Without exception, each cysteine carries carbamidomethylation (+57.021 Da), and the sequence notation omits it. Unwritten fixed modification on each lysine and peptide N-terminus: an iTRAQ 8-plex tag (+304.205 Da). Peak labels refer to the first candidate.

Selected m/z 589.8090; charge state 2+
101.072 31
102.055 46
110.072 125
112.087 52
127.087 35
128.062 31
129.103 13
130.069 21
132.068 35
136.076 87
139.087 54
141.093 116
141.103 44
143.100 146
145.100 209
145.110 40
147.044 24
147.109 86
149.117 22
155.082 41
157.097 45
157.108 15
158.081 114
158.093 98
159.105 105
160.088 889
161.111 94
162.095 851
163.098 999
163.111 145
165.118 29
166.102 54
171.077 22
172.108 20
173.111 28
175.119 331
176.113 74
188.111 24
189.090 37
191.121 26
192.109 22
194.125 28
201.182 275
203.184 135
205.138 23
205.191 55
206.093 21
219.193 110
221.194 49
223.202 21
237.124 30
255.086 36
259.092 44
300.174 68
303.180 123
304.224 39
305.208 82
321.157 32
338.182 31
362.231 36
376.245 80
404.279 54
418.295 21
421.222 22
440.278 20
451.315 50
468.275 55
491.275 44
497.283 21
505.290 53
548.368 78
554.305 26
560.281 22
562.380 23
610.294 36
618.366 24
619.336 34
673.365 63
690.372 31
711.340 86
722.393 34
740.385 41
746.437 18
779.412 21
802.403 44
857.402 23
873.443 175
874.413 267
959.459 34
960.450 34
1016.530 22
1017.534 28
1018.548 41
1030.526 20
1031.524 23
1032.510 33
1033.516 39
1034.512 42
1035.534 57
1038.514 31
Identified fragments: {"175.12": "y(1)", "338.18": "y(2)", "610.29": "y(5)", "711.34": "y(6)", "468.28": "b(1)", "740.39": "b(4)", "157.11": "y(1)-18", "158.09": "y(1)-17", "321.16": "y(2)-17", "421.22": "y(3)-18", "440.28": "a(1)", "112.09": "imm R-17", "136.08": "imm Y"}
Sequence: YTGNTYR
Estimated confidence: 90%
Not ruled out: none close
Elemental formula: C45[13C]7H79N14[15N]O16; Theoretical neutral mass: 1177.6034 Da; Precursor error: +0.0 ppm; Matched intensity: 11%; Bond coverage: 5 of 6; Protein's organism: Homo sapiens; Precursor neutral mass: 1177.603 Da

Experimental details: Material from Homo sapiens was analysed. Sample details: material: uterosacral ligament connective tissue. The digesting enzyme was trypsin. The peptides were measured on Q Exactive.